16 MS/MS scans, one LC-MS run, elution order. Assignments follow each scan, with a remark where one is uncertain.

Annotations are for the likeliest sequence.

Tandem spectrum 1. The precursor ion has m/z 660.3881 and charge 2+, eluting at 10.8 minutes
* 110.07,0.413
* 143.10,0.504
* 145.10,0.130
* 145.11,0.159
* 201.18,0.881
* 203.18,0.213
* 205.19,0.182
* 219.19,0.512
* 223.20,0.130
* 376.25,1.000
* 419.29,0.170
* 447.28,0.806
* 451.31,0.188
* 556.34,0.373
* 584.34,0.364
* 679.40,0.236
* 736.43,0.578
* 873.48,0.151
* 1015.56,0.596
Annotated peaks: 110.07 immonium H, 376.25 b1+, 419.29 a2+, 447.28 b2+, 451.31 y1+, 556.34 a3+, 584.34 b3+, 679.40 y3+, 736.43 y4+, 873.48 y5+
Top hit: [+304.2054]-AAHGPMK[+304.2054], probability 98%
Monoisotopic mass: 1318.7641 Da
Explained intensity: 56%
Order not fixed by the main ion series: P5-M6

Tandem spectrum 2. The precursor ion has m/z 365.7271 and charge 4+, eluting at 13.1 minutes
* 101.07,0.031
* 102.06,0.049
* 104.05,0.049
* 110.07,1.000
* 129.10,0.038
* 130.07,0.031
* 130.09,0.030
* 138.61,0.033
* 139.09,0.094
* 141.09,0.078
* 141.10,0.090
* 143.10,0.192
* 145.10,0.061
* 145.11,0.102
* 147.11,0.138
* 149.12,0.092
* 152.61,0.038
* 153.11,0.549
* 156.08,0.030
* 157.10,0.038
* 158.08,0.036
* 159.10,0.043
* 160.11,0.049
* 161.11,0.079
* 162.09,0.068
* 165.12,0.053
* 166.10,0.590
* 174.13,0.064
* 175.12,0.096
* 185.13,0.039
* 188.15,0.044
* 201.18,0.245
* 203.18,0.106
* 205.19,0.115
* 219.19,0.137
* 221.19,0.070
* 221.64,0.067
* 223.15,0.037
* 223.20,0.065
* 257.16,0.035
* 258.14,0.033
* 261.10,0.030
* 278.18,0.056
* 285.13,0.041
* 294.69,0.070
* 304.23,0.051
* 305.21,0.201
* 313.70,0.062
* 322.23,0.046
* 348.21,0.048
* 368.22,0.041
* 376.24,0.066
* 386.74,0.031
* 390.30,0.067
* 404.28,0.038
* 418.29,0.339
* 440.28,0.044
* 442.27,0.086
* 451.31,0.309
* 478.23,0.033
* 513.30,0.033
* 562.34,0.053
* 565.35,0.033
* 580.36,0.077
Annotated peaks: 110.07 immonium H, 221.64 b1++, 278.18 b2++, 294.69 y2++, 305.21 intact tag, 313.70 b3++, 368.22 y3++, 442.27 b1+, 451.31 y1+
Top hit: [+304.2054]-HIAVFHK[+304.2054], probability 70%

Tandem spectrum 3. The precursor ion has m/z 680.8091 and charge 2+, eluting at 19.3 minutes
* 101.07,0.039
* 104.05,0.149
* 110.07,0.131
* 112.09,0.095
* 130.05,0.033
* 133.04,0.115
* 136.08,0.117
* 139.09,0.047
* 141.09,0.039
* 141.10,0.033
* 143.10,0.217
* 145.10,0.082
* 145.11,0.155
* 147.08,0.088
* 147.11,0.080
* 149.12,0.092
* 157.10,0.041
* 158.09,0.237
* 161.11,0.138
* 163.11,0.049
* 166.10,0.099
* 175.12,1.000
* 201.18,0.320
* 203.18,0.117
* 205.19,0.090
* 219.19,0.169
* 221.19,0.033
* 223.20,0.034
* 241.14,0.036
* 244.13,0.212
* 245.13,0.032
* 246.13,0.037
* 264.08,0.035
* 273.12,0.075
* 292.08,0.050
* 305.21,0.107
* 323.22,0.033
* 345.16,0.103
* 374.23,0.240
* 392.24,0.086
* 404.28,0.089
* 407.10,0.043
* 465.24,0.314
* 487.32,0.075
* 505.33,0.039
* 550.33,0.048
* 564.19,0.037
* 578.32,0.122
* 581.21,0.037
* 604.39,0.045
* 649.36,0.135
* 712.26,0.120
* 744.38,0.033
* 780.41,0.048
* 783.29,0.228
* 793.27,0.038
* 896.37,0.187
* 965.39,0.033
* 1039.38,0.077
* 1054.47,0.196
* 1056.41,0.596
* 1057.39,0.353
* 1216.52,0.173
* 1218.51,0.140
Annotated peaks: 104.05 immonium M, 112.09 immonium R-NH3, 133.04 immonium C(cam), 158.09 y1-NH3+, 175.12 y1+, 273.12 y2-NH3+, 305.21 intact tag, 407.10 int(C[+57.0215]MD), 465.24 b1+, 550.33 a2+, 564.19 y4-NH3+, 578.32 b2+, 581.21 y4+, 649.36 b3+, 712.26 y5+, 780.41 b4+, 783.29 y6+, 896.37 y7+
Top hit: [+304.2054]-C[+57.0215]IAMC[+57.0215]MDR, probability 99%
Monoisotopic mass: 1359.6074 Da
Explained intensity: 38%
Order not fixed by the main ion series: C5-D7

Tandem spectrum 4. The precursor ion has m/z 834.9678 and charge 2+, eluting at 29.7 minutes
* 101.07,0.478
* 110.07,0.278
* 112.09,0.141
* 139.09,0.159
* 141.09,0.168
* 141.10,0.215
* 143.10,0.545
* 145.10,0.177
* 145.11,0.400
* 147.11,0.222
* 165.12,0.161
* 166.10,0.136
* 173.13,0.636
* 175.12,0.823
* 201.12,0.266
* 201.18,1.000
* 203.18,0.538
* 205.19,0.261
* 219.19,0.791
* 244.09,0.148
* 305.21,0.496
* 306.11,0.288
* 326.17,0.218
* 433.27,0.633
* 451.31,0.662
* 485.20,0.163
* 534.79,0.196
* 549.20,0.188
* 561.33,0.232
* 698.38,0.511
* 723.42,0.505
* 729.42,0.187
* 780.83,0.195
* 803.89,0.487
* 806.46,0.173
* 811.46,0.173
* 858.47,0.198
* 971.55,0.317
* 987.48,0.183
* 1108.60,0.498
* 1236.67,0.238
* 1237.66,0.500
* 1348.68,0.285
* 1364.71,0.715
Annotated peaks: 101.07 immonium Q, 110.07 immonium H, 112.09 immonium R-NH3, 175.12 y1+, 305.21 intact tag, 433.27 b1+, 534.79 b6++, 561.33 b2+, 698.38 b3+, 729.42 y6+, 811.46 b4+, 858.47 y7+, 971.55 y8+, 1108.60 y9+, 1236.67 y10+
Top hit: [+304.2054]-QQHIEQLLAER, probability 99%
Monoisotopic mass: 1667.9262 Da
Explained intensity: 34%
Order not fixed by the main ion series: L7-E10

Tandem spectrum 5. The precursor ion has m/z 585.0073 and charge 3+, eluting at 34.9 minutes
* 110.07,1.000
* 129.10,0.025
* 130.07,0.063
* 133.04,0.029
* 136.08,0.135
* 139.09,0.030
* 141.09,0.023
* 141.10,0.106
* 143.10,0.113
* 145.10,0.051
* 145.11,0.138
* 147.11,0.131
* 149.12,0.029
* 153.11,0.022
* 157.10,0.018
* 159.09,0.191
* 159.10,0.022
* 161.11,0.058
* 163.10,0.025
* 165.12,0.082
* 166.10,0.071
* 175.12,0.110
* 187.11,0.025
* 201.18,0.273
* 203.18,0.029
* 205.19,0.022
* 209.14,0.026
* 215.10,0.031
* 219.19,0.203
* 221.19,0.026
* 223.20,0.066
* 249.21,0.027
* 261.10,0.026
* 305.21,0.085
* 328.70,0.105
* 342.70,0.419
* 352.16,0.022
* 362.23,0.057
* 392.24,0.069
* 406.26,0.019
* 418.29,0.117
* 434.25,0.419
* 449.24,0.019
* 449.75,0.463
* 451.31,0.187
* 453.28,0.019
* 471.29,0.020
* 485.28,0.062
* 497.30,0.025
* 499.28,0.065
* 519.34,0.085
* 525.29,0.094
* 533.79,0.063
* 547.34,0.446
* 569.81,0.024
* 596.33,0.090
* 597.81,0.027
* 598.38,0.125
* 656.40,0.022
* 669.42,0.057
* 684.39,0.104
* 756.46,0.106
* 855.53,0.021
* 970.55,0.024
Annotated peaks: 110.07 immonium H, 187.11 int(VS), 215.10 int(VD), 305.21 intact tag, 342.70 b3++, 352.16 int(HVD), 392.24 b4++, 406.26 a1+, 434.25 b1+, 449.75 b5++, 451.31 y1+, 499.28 b6++, 519.34 a2+, 533.79 b7-H2O++, 547.34 b2+, 598.38 y2+, 656.40 a3+, 669.42 y3+, 684.39 b3+, 756.46 y4+, 855.53 y5+, 970.55 y6+
Top hit: [+304.2054]-EIHVDVSAFK[+304.2054], probability 99%
Monoisotopic mass: 1752.0031 Da
Explained intensity: 58%
Organism: Ctenopharyngodon idella
Order not fixed by the main ion series: none

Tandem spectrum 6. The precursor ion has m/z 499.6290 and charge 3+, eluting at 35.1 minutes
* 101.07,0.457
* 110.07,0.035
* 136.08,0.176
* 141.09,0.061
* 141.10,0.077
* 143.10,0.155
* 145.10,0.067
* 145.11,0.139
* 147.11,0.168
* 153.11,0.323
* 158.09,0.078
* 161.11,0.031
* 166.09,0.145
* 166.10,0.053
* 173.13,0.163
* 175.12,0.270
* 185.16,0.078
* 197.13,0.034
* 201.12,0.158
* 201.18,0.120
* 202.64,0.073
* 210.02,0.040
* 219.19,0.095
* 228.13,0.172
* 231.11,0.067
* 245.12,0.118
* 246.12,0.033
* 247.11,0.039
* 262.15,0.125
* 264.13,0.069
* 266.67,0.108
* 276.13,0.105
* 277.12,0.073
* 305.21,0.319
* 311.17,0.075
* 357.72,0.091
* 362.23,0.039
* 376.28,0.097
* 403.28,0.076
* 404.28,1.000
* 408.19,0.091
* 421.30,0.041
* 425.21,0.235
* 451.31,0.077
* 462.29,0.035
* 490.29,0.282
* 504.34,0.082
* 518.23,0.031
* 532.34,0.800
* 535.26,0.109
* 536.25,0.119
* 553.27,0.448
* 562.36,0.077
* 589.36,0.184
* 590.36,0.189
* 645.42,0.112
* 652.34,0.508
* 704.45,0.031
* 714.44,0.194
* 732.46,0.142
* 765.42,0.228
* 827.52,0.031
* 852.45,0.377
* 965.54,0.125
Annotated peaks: 101.07 immonium Q, 136.08 immonium Y, 158.09 y1-NH3+, 173.13 int(IS-CO), 175.12 y1+, 201.12 int(IS), 228.13 int(VQ), 245.12 y2-NH3+, 262.15 y2+, 305.21 intact tag, 376.28 a1+, 404.28 b1+, 408.19 y3-NH3+, 425.21 y3+, 504.34 a2+, 532.34 b2+, 535.26 y4-H2O+, 536.25 y4-NH3+, 553.27 y4+, 645.42 b3+, 652.34 y5+, 714.44 b4-H2O+, 732.46 b4+, 765.42 y6+, 827.52 b5-H2O+, 852.45 y7+, 965.54 y8+
Top hit: [+304.2054]-VQISLVQYSR, probability 99%
Monoisotopic mass: 1495.8665 Da
Explained intensity: 66%
Order not fixed by the main ion series: none

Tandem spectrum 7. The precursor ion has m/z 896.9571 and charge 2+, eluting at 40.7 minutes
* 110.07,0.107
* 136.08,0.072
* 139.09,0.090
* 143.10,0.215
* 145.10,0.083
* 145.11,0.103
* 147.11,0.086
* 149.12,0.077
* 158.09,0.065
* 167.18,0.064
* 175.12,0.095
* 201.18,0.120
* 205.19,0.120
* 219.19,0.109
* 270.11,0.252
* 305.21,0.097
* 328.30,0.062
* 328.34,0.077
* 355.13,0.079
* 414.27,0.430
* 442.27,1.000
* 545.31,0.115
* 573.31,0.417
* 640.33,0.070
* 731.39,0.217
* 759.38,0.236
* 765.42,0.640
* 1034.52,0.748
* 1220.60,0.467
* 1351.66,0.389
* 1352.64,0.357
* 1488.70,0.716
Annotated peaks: 110.07 immonium H, 136.08 immonium Y, 158.09 y1-NH3+, 175.12 y1+, 270.11 int(PGD), 414.27 a1+, 442.27 b1+, 545.31 a2+, 573.31 b2+, 731.39 a3+, 759.38 b3+, 765.42 y7+, 1034.52 y10+, 1220.60 y11+
Top hit: [+304.2054]-HMWPGDLSAVYGR, probability 90%
Monoisotopic mass: 1791.9033 Da
Explained intensity: 63%
Order not fixed by the main ion series: P4-D6, L7-G12

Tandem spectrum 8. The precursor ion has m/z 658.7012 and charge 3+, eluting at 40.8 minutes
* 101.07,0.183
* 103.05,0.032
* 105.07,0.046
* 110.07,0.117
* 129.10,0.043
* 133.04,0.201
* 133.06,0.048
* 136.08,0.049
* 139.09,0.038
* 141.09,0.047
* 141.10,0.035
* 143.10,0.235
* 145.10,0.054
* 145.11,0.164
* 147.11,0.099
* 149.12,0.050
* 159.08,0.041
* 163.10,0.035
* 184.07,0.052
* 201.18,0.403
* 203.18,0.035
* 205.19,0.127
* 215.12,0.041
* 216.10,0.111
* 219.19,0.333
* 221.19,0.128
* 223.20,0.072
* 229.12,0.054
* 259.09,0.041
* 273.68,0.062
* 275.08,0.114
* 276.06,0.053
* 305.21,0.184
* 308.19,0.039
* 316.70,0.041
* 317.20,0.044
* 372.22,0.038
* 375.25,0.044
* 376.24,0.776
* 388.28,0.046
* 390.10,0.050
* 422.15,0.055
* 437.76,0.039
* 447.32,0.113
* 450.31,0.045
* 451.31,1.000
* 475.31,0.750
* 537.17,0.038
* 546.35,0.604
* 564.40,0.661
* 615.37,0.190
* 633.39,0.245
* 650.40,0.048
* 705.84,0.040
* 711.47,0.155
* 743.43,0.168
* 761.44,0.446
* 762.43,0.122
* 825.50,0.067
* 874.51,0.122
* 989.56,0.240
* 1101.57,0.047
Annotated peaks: 101.07 immonium Q, 133.04 immonium C(cam), 159.08 int(AS), 216.10 int(SQ), 229.12 int(LD), 275.08 int(C[+57.0215]N), 276.06 int(DC[+57.0215]), 305.21 intact tag, 376.24 b1+, 390.10 int(DC[+57.0215]N), 422.15 int(C[+57.0215]NF), 447.32 a2+, 451.31 y1+, 475.31 b2+, 537.17 int(DC[+57.0215]NF), 546.35 b3+, 564.40 y2+, 615.37 b4-H2O+, 633.39 b4+, 711.47 y3+, 743.43 b5-H2O+, 761.44 b5+, 825.50 y4+, 874.51 b6+, 989.56 b7+
Top hit: [+304.2054]-AVASQLDC[+57.0215]NFLK[+304.2054], probability 99%
Monoisotopic mass: 1973.0866 Da
Explained intensity: 69%
Order not fixed by the main ion series: none

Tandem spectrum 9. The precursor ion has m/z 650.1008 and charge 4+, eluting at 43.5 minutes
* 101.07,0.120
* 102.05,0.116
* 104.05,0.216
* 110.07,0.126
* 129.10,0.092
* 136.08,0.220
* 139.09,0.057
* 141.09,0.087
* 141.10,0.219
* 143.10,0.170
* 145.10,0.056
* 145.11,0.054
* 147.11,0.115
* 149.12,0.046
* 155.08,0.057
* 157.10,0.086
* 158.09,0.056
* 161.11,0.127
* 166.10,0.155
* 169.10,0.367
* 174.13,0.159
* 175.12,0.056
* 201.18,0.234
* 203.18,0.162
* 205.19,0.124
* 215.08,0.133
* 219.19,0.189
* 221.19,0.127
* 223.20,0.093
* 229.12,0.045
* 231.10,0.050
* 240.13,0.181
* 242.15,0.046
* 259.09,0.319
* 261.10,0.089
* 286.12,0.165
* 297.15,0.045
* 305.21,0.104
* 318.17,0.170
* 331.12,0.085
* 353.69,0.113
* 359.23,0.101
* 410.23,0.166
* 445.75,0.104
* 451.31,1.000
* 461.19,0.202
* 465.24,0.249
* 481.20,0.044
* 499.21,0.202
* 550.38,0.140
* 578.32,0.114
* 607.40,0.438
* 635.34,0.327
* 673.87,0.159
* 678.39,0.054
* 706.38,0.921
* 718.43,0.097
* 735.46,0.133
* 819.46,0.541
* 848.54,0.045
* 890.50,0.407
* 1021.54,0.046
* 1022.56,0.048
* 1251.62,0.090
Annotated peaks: 101.07 immonium Q, 102.05 immonium E, 104.05 immonium M, 242.15 int(IGA), 305.21 intact tag, 331.12 int(AGSD), 451.31 y1+, 465.24 b1+, 578.32 b2+, 635.34 b3+, 673.87 y11++, 678.39 a4+, 706.38 b4+, 819.46 b5+, 890.50 b6+, 1021.54 b7+, 1251.62 b9+
Top hit: [+304.2054]-C[+57.0215]IGAIAMTEPGAGSDLQGIK[+304.2054], probability 90%
Monoisotopic mass: 2596.3814 Da
Explained intensity: 42%
Order not fixed by the main ion series: T8-E9, P10-I19

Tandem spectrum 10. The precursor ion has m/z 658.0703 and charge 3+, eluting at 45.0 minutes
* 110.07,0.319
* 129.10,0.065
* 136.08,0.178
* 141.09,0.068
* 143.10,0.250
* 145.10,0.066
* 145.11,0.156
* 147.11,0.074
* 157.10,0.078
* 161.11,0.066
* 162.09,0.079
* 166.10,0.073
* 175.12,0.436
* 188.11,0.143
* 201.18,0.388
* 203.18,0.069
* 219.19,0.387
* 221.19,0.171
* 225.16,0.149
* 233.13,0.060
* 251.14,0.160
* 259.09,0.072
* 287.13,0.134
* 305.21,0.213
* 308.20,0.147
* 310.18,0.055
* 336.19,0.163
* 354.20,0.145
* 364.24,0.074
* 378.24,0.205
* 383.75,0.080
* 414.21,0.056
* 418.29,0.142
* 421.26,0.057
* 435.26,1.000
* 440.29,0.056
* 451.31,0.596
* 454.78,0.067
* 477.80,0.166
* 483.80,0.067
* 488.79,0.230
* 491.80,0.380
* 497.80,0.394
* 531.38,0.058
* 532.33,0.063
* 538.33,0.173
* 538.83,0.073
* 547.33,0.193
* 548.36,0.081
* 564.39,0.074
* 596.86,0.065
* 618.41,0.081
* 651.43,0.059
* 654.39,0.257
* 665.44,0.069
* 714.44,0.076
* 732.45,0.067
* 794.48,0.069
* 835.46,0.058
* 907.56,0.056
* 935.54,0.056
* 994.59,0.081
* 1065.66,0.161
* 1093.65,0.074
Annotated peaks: 136.08 immonium Y, 305.21 intact tag, 451.31 y1+, 488.79 b6-H2O++, 497.80 b6++, 538.33 b7-H2O++, 538.83 b7-NH3++, 547.33 b7++, 564.39 y2+, 596.86 b8++, 654.39 b9++, 665.44 y3+, 794.48 b4+, 907.56 b5+, 994.59 b6+, 1065.66 y7+, 1093.65 b7+
Top hit: [+304.2054]-RLGYISVVDTLK[+304.2054], probability 98%
Monoisotopic mass: 1971.1978 Da
Explained intensity: 30%
Order not fixed by the main ion series: R1-Y4

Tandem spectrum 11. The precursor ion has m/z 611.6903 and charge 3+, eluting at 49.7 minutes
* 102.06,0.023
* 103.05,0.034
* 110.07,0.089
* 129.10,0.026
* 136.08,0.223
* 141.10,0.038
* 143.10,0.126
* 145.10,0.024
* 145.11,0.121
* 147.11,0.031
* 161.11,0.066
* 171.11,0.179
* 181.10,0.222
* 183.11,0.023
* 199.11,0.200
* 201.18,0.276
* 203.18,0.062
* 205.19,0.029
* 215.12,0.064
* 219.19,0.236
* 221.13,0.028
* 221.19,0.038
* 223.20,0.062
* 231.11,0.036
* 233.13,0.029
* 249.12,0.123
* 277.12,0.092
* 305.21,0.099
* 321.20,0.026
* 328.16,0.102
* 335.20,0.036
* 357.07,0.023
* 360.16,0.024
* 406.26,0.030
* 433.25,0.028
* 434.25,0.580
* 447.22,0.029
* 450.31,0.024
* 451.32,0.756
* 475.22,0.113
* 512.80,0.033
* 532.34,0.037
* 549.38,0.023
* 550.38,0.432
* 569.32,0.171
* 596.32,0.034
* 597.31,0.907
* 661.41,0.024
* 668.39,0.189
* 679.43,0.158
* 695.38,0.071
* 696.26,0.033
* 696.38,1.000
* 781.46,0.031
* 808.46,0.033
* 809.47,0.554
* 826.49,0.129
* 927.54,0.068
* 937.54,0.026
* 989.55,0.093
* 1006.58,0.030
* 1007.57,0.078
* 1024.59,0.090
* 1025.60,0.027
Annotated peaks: 102.06 immonium E, 136.08 immonium Y, 171.11 int(PT-CO), 181.10 int(PT-H2O), 199.11 int(PT), 221.13 int(TF-CO), 231.11 int(TF-H2O), 249.12 int(TF), 277.12 int(FE), 305.21 intact tag, 406.26 a1+, 434.25 b1+, 451.32 y1+, 475.22 int(PTFE), 512.80 y6++, 550.38 y2+, 569.32 a2+, 597.31 b2+, 661.41 y3-H2O+, 668.39 a3+, 679.43 y3+, 696.38 b3+, 809.47 b4+, 826.49 y4+, 927.54 y5+, 989.55 b6-H2O+, 1006.58 y6-H2O+, 1007.57 b6+, 1024.59 y6+
Top hit: [+304.2054]-EYVLPTFEVK[+304.2054], probability 99%
Monoisotopic mass: 1832.0545 Da
Explained intensity: 77%
Order not fixed by the main ion series: none

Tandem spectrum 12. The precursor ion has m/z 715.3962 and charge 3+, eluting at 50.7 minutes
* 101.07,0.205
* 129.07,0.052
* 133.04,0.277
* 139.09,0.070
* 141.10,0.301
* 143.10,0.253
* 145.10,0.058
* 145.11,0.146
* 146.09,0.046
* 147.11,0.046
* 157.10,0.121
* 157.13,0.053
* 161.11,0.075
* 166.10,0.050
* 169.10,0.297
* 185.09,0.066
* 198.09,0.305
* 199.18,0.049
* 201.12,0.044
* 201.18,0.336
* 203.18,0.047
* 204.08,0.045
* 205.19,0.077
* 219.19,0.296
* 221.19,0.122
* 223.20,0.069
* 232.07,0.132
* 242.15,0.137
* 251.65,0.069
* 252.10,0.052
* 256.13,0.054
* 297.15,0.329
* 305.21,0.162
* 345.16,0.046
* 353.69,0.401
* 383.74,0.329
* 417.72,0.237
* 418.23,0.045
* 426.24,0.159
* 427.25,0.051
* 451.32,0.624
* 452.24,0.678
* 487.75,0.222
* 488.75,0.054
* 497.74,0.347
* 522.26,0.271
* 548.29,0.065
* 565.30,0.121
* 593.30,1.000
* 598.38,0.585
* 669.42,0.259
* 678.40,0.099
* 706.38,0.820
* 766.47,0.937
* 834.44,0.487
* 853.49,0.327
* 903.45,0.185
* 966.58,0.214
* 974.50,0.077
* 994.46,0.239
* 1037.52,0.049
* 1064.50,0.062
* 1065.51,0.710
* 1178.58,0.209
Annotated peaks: 101.07 immonium Q, 133.04 immonium C(cam), 141.10 int(PA-CO), 157.10 int(SP-CO), 169.10 int(PA), 185.09 int(SP), 201.12 int(LS), 204.08 int(C[+57.0215]A-CO), 232.07 int(C[+57.0215]A), 242.15 int(LQ), 345.16 int(C[+57.0215]AL), 383.74 y4++, 427.25 y5++, 451.32 y1+, 522.26 b2+, 565.30 a3+, 593.30 b3+, 598.38 y2+, 669.42 y3+, 706.38 b4+, 766.47 y4+, 834.44 b5+, 853.49 y5+, 966.58 y6+, 994.46 b6+, 1037.52 a7+, 1065.51 b7+, 1178.58 b8+
Top hit: [+304.2054]-GC[+57.0215]ALQC[+57.0215]AILSPAFK[+304.2054], probability 99%
Monoisotopic mass: 2143.1743 Da
Explained intensity: 62%
Order not fixed by the main ion series: G1-C2

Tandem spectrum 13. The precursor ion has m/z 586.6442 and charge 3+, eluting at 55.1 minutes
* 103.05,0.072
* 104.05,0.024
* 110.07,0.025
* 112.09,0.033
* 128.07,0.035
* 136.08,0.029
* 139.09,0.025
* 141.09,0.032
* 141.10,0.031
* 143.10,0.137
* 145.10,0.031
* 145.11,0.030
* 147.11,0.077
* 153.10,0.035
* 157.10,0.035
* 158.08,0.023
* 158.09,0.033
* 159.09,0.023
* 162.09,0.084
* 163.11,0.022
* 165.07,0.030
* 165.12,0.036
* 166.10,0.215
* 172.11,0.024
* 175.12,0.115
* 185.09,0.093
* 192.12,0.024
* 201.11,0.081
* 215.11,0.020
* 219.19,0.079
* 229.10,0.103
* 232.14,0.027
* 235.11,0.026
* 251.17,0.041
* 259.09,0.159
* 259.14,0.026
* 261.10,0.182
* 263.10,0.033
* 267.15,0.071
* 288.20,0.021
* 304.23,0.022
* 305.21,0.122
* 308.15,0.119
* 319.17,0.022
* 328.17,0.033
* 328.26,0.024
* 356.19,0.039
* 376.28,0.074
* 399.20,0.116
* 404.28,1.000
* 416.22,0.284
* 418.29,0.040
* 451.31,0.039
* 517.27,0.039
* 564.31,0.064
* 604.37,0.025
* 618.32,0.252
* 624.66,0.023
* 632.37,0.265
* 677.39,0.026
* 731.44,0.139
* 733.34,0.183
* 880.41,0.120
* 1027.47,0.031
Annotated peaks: 104.05 immonium M, 112.09 immonium R-NH3, 157.10 int(PS-CO), 158.09 y1-NH3+, 175.12 y1+, 185.09 int(PS), 201.11 int(PM-CO), 215.11 y2-NH3+, 229.10 int(PM), 232.14 y2+, 235.11 int(FD-CO), 259.14 y5++, 263.10 int(FD), 319.17 y3+, 328.17 int(PMV), 376.28 a1+, 399.20 y4-NH3+, 404.28 b1+, 416.22 y4+, 517.27 y5+, 604.37 a3+, 618.32 y6+, 632.37 b3+, 731.44 b4+, 733.34 y7+, 880.41 y8+, 1027.47 y9+
Top hit: [+304.2054]-VPMVFFDTTPSGR, probability 99%
Monoisotopic mass: 1756.9125 Da
Explained intensity: 60%
Organism: Ctenopharyngodon idella
Order not fixed by the main ion series: P2-M3

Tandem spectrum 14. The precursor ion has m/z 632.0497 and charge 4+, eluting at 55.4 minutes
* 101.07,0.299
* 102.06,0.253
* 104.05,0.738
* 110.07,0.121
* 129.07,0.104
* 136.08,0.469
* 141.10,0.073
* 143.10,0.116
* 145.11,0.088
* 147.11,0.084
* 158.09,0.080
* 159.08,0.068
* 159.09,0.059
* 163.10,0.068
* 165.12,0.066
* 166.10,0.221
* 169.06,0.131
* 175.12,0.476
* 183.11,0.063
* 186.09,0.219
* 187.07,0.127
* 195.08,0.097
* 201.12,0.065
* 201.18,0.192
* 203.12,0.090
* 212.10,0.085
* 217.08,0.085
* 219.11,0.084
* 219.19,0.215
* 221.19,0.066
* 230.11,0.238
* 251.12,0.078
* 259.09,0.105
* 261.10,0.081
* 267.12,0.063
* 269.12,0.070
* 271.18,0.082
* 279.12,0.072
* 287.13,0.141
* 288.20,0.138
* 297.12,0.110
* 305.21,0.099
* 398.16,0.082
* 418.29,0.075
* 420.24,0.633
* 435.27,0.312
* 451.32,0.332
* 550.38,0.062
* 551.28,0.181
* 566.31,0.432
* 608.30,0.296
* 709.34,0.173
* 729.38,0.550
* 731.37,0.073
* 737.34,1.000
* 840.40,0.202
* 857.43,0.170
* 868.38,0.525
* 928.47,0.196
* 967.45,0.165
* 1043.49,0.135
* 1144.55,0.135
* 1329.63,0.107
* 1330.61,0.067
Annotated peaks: 101.07 immonium Q, 102.06 immonium E, 104.05 immonium M, 136.08 immonium Y, 158.09 y1-NH3+, 159.08 int(GE-CO), 169.06 int(GE-H2O), 175.12 y1+, 183.11 int(VT-H2O), 186.09 int(QG), 187.07 int(GE), 201.12 int(VT), 212.10 int(TQ-H2O), 217.08 int(TD), 230.11 int(TQ), 251.12 int(MF-CO), 269.12 int(TQG-H2O), 271.18 y2-NH3+, 279.12 int(MF), 287.13 int(TQG), 288.20 y2+, 305.21 intact tag, 420.24 b1+, 435.27 y3+, 551.28 b2+, 566.31 y4+, 608.30 b3+, 729.38 y5+, 737.34 b4+, 840.40 y6-NH3+, 857.43 y6+, 868.38 b5+, 928.47 y7+, 967.45 b6+, 1043.49 y8+, 1144.55 y9+, 1329.63 y11+
Top hit: [+304.2054]-DMGEMVTQGQTDAQYMFLR, probability 99%
Monoisotopic mass: 2524.1703 Da
Explained intensity: 75%
Order not fixed by the main ion series: T7-Q8, G9-Q10

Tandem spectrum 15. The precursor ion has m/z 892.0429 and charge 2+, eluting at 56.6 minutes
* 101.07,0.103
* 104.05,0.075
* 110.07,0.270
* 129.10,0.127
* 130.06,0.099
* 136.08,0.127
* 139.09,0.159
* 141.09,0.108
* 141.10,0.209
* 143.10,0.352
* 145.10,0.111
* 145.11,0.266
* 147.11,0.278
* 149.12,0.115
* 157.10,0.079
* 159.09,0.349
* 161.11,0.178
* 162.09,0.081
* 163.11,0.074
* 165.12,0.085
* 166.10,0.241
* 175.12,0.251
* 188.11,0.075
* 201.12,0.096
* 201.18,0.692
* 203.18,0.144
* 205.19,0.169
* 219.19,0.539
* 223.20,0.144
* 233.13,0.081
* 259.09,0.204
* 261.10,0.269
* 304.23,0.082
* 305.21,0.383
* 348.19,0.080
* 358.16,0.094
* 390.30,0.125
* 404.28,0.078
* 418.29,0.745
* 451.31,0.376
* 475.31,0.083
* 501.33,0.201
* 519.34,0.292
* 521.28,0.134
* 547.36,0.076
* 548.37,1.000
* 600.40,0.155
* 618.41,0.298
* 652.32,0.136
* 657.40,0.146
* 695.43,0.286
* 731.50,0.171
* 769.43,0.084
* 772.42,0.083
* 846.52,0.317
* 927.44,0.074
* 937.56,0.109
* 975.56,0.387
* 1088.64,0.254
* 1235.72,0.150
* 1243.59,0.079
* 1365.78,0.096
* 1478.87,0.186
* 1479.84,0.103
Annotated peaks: 305.21 intact tag, 390.30 a1+, 418.29 b1+, 451.31 y1+, 501.33 b2-H2O+, 519.34 b2+, 548.37 y2+, 600.40 b3-H2O+, 618.41 b3+, 695.43 y3+, 731.50 b4+, 846.52 b5+, 937.56 y5+, 975.56 b6+, 1088.64 b7+, 1235.72 b8+, 1365.78 y9+
Top hit: [+304.2054]-ITVIDEIFPK[+304.2054], probability 99%
Monoisotopic mass: 1782.0752 Da
Explained intensity: 41%
Organism: Ctenopharyngodon idella
Order not fixed by the main ion series: none

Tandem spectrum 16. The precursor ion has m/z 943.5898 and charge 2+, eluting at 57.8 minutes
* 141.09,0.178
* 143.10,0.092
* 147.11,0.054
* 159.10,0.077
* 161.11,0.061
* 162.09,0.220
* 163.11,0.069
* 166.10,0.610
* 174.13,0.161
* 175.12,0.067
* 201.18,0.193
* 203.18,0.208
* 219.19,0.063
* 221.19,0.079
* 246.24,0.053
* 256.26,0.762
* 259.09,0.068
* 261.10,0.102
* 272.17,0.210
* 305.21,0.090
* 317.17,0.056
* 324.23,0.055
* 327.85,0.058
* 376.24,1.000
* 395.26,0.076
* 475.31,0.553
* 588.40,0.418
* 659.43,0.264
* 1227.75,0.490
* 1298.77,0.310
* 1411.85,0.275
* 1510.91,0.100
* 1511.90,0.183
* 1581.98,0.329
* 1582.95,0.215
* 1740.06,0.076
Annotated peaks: 175.12 y1+, 272.17 y2+, 305.21 intact tag, 324.23 int(PLI), 376.24 b1+, 395.26 int(LAPL), 475.31 b2+, 588.40 b3+, 659.43 b4+, 1227.75 y11+, 1298.77 y12+, 1411.85 y13+, 1510.91 y14+
Top hit: [+304.2054]-AVLAPLIALVYSVPR, probability 90%
Monoisotopic mass: 1885.1708 Da
Explained intensity: 50%
Order not fixed by the main ion series: P5-V13

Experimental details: The digest was prepared with trypsin. What were the spectra measured on? Q Exactive.